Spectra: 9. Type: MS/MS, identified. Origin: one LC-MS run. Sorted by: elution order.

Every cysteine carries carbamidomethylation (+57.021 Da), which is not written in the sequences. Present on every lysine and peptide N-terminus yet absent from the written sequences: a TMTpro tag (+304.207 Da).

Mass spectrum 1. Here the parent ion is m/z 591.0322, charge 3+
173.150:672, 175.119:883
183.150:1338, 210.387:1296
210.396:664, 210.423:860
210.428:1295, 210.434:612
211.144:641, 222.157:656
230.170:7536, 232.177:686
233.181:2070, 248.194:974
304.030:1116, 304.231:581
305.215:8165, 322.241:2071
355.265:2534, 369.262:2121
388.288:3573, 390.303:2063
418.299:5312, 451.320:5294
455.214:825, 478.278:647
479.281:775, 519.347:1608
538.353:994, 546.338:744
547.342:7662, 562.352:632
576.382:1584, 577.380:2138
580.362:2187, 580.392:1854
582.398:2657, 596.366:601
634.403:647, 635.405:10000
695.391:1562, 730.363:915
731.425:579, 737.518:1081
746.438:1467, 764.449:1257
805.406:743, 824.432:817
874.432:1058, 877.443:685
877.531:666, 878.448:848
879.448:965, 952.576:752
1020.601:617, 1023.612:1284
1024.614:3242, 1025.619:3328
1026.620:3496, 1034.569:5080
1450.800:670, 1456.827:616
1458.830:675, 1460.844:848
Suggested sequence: KPLEDEK - almost certain, 98%
Residues whose order the peaks leave open: P2-L3
Labelled peaks: 305.215 tag ion | 369.262 b1++ | 451.320 y1+ | 562.352 y2-H2O+ | 580.362 y2+ | 596.366 b5++ | 695.391 y3+ | 737.518 b1+ | 824.432 y4+ | 1034.569 y6+

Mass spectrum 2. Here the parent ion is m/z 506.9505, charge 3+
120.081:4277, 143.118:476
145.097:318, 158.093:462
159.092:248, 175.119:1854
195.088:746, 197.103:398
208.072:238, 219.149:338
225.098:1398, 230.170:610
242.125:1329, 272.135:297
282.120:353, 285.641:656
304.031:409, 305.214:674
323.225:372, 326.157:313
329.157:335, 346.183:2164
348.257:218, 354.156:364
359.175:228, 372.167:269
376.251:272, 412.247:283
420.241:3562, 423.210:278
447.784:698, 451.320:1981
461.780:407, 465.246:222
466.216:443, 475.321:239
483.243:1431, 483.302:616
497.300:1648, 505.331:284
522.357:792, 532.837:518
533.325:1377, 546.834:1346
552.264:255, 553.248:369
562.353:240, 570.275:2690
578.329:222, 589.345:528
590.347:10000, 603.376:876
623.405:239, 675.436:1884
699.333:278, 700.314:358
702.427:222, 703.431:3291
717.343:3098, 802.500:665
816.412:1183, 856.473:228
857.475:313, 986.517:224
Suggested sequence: DLGIVFSHGNR - almost certain, 99%
Residues whose order the peaks leave open: G9-N10
Labelled peaks: 120.081 Imm-F | 158.093 y1-NH3+ | 175.119 y1+ | 195.088 int. HG | 197.103 int. SH-CO | 225.098 int. SH | 242.125 y4++ | 272.135 y2-NH3+ | 282.120 int. SHG | 285.641 y5++ | 305.214 tag ion | 329.157 y3-NH3+ | 346.183 y3+ | 354.156 int. FSH-H2O | 359.175 y6++ | 372.167 int. FSH | 420.241 b1+ | 466.216 y4-NH3+ | 483.243 y4+ | 505.331 a2+ | 533.325 b2+ | 552.264 y5-H2O+ | 553.248 y5-NH3+ | 562.353 a3+ | 570.275 y5+ | 578.329 b8-H2O++ | 590.347 b3+ | 675.436 a4+ | 699.333 y6-H2O+ | 700.314 y6-NH3+ | 703.431 b4+ | 717.343 y6+ | 802.500 b5+ | 816.412 y7+ | 986.517 y9+

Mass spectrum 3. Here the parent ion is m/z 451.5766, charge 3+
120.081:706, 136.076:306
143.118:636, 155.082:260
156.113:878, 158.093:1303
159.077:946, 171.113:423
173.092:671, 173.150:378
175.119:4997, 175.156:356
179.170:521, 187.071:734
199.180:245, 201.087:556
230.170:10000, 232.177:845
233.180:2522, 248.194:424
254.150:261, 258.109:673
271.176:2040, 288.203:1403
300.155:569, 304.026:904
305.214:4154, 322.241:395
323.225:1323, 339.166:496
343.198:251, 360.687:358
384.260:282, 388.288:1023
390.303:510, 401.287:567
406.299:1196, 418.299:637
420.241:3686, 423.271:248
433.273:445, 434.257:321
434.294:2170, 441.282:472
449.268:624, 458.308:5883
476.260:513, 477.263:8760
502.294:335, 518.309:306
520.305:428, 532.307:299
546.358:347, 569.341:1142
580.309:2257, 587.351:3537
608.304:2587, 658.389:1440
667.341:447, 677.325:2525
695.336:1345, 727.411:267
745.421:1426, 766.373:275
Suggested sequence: DGMSAEGLLR - almost certain, 99%
Residues whose order the peaks leave open: none
Labelled peaks: 143.118 int. GL-CO | 158.093 y1-NH3+ | 159.077 int. SA | 171.113 int. GL | 173.092 int. AE-CO | 175.119 y1+ | 187.071 int. EG | 201.087 int. AE | 258.109 int. AEG | 271.176 y2-NH3+ | 288.203 y2+ | 300.155 int. EGL | 305.214 tag ion | 384.260 y3-NH3+ | 401.287 y3+ | 420.241 b1+ | 441.282 y4-NH3+ | 449.268 a2+ | 458.308 y4+ | 477.263 b2+ | 569.341 y5-H2O+ | 580.309 a3+ | 587.351 y5+ | 608.304 b3+ | 658.389 y6+ | 667.341 a4+ | 677.325 b4-H2O+ | 695.336 b4+ | 727.411 y7-H2O+ | 745.421 y7+ | 766.373 b5+

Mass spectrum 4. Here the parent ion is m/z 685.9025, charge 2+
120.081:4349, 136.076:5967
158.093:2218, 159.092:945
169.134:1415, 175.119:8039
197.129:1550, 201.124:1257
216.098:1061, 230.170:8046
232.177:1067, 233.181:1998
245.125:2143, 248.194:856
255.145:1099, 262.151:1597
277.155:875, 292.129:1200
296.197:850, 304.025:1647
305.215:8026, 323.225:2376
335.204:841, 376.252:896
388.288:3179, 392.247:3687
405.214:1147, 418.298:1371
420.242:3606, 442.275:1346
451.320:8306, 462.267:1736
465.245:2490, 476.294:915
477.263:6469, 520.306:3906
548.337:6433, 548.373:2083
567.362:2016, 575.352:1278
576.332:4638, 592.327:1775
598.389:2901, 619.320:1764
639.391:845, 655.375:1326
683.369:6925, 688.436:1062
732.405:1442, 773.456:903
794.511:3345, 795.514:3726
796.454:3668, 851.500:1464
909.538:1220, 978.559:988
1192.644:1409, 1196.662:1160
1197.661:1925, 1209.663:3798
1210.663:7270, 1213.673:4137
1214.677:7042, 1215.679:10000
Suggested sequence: SQYILSISR - almost certain, 99%
Residues whose order the peaks leave open: S6-I7
Labelled peaks: 136.076 Imm-Y | 158.093 y1-NH3+ | 175.119 y1+ | 245.125 y2-NH3+ | 262.151 y2+ | 305.215 tag ion | 392.247 b1+ | 405.214 int. QYI | 462.267 y4+ | 520.306 b2+ | 575.352 y5+ | 655.375 a3+ | 683.369 b3+ | 688.436 y6+ | 796.454 b4+ | 851.500 y7+ | 909.538 b5+ | 978.559 b6-H2O+

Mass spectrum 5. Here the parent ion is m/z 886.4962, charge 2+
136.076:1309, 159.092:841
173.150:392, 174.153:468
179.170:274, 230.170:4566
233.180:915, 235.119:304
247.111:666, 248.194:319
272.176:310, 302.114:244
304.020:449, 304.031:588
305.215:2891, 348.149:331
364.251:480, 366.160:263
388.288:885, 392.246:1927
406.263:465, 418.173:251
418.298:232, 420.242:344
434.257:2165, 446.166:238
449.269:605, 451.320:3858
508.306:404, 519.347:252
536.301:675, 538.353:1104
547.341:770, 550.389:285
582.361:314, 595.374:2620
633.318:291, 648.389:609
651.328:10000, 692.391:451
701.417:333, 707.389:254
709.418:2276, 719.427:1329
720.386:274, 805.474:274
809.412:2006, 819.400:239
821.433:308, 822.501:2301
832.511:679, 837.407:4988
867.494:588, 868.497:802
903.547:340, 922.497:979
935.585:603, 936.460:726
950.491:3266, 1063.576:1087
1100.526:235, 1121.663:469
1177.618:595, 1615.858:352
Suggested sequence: SGSDWILNGSK - almost certain, 99%
Residues whose order the peaks leave open: none
Labelled peaks: 159.092 Imm-W | 302.114 int. DW | 305.215 tag ion | 364.251 a1+ | 392.246 b1+ | 446.166 int. GSDW | 449.269 b2+ | 451.320 y1+ | 508.306 a3+ | 536.301 b3+ | 538.353 y2+ | 595.374 y3+ | 633.318 b4-H2O+ | 651.328 b4+ | 692.391 y4-NH3+ | 709.418 y4+ | 805.474 y5-NH3+ | 809.412 a5+ | 819.400 b5-H2O+ | 822.501 y5+ | 837.407 b5+ | 922.497 a6+ | 935.585 y6+ | 950.491 b6+ | 1063.576 b7+ | 1121.663 y7+ | 1177.618 b8+

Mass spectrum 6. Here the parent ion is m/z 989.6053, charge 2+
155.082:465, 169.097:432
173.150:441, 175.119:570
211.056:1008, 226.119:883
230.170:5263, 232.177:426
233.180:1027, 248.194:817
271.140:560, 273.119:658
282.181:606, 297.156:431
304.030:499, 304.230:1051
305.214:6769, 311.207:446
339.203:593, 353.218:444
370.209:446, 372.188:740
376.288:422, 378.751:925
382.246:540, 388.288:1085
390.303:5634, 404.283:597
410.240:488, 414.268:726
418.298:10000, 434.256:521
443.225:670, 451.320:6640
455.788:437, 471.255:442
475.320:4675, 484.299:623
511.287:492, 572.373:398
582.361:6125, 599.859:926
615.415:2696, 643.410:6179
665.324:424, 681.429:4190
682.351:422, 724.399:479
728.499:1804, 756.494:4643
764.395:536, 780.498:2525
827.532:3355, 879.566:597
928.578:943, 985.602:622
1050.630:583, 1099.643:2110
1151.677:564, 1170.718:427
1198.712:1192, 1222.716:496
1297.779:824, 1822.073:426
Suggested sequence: LGPALATGNVVVMK - almost certain, 99%
Residues whose order the peaks leave open: none
Labelled peaks: 155.082 int. GP | 169.097 int. PA | 226.119 int. GPA | 271.140 int. GNV | 273.119 int. TGN | 282.181 int. PAL | 305.214 tag ion | 339.203 int. GPAL | 353.218 int. PALA | 370.209 int. GNVV | 372.188 int. TGNV | 390.303 a1+ | 418.298 b1+ | 451.320 y1+ | 475.320 b2+ | 511.287 int. PALATG | 572.373 b3+ | 582.361 y2+ | 615.415 a4+ | 643.410 b4+ | 681.429 y3+ | 728.499 a5+ | 756.494 b5+ | 780.498 y4+ | 827.532 b6+ | 879.566 y5+ | 928.578 b7+ | 985.602 b8+ | 1050.630 y7+ | 1099.643 b9+ | 1151.677 y8+ | 1170.718 a10+ | 1198.712 b10+ | 1222.716 y9+ | 1297.779 b11+

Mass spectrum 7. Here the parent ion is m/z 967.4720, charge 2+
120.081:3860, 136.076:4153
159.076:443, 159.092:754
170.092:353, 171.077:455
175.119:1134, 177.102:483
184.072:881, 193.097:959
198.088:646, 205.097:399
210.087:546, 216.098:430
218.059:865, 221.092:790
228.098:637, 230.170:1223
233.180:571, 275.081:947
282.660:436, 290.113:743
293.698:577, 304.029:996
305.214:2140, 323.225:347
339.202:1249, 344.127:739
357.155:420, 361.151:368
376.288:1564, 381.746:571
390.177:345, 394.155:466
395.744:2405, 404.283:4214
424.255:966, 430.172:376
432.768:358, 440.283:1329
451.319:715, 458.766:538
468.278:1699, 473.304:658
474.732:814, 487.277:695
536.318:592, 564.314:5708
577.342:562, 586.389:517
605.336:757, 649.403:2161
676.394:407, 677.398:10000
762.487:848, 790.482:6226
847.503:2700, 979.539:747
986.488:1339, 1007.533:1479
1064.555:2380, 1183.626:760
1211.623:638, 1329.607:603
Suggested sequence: YHPMDYYWWLR - highly likely, 90%
Residues whose order the peaks leave open: P3-D5, Y6-L10
Labelled peaks: 136.076 Imm-Y | 159.092 Imm-W | 175.119 y1+ | 305.214 tag ion | 440.283 a1+ | 468.278 b1+ | 474.732 b5++ | 577.342 a2+ | 605.336 b2+ | 986.488 y6+ | 1329.607 y9+

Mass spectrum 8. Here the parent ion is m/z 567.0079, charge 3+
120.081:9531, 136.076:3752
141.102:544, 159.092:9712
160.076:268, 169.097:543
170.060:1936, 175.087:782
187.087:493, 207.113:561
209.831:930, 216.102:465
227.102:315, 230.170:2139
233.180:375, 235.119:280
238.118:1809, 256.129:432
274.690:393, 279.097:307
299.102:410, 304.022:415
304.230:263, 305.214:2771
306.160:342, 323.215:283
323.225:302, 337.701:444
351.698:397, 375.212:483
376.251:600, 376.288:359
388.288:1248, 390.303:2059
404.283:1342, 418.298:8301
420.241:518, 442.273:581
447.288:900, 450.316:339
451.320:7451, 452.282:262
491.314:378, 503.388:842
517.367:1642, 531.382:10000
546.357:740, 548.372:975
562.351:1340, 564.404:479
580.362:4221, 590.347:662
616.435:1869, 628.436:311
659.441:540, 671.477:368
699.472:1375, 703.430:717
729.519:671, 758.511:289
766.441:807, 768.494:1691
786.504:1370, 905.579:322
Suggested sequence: LLPASFWEK - almost certain, 99%
Residues whose order the peaks leave open: none
Labelled peaks: 120.081 Imm-F | 141.102 int. PA-CO | 159.092 Imm-W | 169.097 int. PA | 238.118 int. PAS-H2O | 256.129 int. PAS | 305.214 tag ion | 375.212 y3-NH3++ | 390.303 a1+ | 418.298 b1+ | 451.320 y1+ | 503.388 a2+ | 531.382 b2+ | 562.351 y2-H2O+ | 580.362 y2+ | 628.436 b3+ | 671.477 a4+ | 699.472 b4+ | 758.511 a5+ | 766.441 y3+ | 768.494 b5-H2O+ | 786.504 b5+

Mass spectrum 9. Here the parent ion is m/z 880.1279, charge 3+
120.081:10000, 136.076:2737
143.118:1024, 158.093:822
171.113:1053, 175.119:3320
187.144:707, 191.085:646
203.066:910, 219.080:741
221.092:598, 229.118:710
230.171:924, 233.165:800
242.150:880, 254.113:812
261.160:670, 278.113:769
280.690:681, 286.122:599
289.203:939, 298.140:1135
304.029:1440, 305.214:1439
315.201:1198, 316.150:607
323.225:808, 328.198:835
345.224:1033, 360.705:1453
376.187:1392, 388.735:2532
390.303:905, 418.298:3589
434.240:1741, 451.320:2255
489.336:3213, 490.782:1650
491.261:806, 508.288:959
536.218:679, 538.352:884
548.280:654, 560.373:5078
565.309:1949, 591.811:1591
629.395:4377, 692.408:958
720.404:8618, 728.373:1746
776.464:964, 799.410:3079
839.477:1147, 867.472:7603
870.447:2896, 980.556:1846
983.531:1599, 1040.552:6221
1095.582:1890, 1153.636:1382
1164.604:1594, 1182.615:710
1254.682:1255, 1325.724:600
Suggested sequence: LAACFLDSMATLGLAAYGYGIR - almost certain, 99%
Residues whose order the peaks leave open: G20-I21
Labelled peaks: 120.081 Imm-F | 136.076 Imm-Y | 143.118 int. LG-CO | 158.093 y1-NH3+ | 171.113 int. LG | 175.119 y1+ | 191.085 int. SM-CO | 203.066 int. DS | 219.080 int. SM | 221.092 int. YG | 229.118 int. LD | 233.165 int. FL-CO | 242.150 int. GLA | 261.160 int. FL | 278.113 int. GYG | 298.140 int. LDS-H2O | 305.214 tag ion | 316.150 int. LDS | 328.198 y3-NH3+ | 345.224 y3+ | 376.187 int. FLD | 390.303 a1+ | 418.298 b1+ | 489.336 b2+ | 491.261 y4-NH3+ | 508.288 y4+ | 536.218 int. CFLD | 548.280 y5-NH3+ | 560.373 b3+ | 565.309 y5+ | 692.408 a4+ | 720.404 b4+ | 728.373 y6+ | 799.410 y7+ | 839.477 a5+ | 867.472 b5+ | 870.447 y8+ | 980.556 b6+ | 983.531 y9+ | 1040.552 y10+ | 1095.582 b7+ | 1153.636 y11+ | 1164.604 b8-H2O+ | 1182.615 b8+ | 1254.682 y12+ | 1325.724 y13+

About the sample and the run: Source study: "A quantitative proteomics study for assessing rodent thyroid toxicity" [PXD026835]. This one is from Rattus norvegicus. Sample conditions: strain: Wistar (RjHan:WI), male; material: liver; fraction: 1. Digestion was done with trypsin. Precursors were fragmented using HCD; instrument: Q Exactive HF.